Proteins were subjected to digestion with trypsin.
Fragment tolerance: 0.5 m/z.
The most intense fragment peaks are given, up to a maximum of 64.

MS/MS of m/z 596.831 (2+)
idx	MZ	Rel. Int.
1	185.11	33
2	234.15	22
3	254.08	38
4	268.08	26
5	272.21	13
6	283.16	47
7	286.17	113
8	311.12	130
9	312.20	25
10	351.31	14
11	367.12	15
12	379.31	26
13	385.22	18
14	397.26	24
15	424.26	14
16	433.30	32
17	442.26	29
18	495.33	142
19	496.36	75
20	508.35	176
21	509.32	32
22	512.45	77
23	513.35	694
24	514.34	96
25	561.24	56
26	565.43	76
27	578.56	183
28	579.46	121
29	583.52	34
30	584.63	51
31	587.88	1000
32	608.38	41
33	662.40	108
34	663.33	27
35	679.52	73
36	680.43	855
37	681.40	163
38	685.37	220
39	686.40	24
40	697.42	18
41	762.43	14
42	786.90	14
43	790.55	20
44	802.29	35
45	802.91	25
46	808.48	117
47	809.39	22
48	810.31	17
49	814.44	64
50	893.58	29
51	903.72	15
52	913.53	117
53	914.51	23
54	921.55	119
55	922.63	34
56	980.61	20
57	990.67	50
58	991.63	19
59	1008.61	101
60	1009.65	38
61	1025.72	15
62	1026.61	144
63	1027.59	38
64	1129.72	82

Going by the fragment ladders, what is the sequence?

The precursor has m/z 596.831 and charge 2+, which gives a neutral mass of 1191.647 Da.

y ions, from the C-terminus, starting at water plus a proton (19.018):
y? 185.11: +166.09 = residues not identified by this step
y? 272.21: +87.10 = S
y? 513.35: +241.14 = tentatively K/Q + L/I, order unknown
y? 685.37: +172.02 = tentatively A + T, or D + G, order unknown
y? 814.44: +129.07 = E
y? 913.53: +99.09 = V
y? 1026.61: +113.08 = L/I
Gap between the last y ion and the whole peptide (MH+): 166.04 = residues not identified by this step

b series, read from the N-terminus, starting from a proton (1.007):
b? 379.31: +378.30 = residues not identified by this step
b? 508.35: +129.04 = E
b? 565.43: +57.08 = G
b? 680.43: +115.00 = D
b? 808.48: +128.05 = K/Q
b? 921.55: +113.07 = L/I
b? 1008.61: +87.06 = S
MH+ - H2O - last b ion: 166.03 = residues not identified by this step

Putting the steps together: <gap 166.04>LVEGD(K/Q)LS<gap 166.09>. This is not a full sequence. Read L as L or I.

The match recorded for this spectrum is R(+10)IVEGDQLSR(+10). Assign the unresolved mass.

Gap 166.04 -> R(+10) (166.109)
Gap 166.09 -> R(+10) (166.109)
Whole peptide: calculated 1191.647 Da, measured 1191.647.

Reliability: firm
Matched peaks: y1 185.11, y2 272.21, a3 351.31, b3 379.31, y4-H2O 495.33, b4 508.35, b4 13C 509.32, y4 513.35, y4 13C 514.34, b5 565.43, precursor-H2O(2+) 587.88, b6-H2O 662.40, b6 680.43, b6 13C 681.40, y6 685.37, y6 13C 686.40, b7-H2O 790.55, b7 808.48, b7 13C 809.39, y7 814.44, a8 893.58, y8 913.53, y8 13C 914.51, b8 921.55, b8 13C 922.63, b9-H2O 990.67, b9 1008.61, y9 1026.61, y9 13C 1027.59